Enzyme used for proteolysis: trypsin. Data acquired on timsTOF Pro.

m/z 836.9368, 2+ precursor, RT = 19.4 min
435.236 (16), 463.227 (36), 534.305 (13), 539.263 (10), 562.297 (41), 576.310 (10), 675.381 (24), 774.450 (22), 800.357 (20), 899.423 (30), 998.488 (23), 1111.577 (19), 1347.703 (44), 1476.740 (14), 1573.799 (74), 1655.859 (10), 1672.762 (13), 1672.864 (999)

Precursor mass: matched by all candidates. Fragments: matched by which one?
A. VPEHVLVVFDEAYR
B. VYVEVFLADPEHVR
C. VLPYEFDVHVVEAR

Select A (VPEHVLVVFDEAYR).

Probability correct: 99%
Peaks accounted for:
* 800.357 = y6
* 899.423 = y7
* 998.488 = y8
* 1111.577 = y9
* 1347.703 = y11
* 1476.740 = y12
* 1573.799 = y13
* 463.227 = b4
* 562.297 = b5
* 675.381 = b6
* 774.450 = b7
* 435.236 = a4
* 534.305 = a5
* 1672.864 = p
* 576.310 = int PEHVL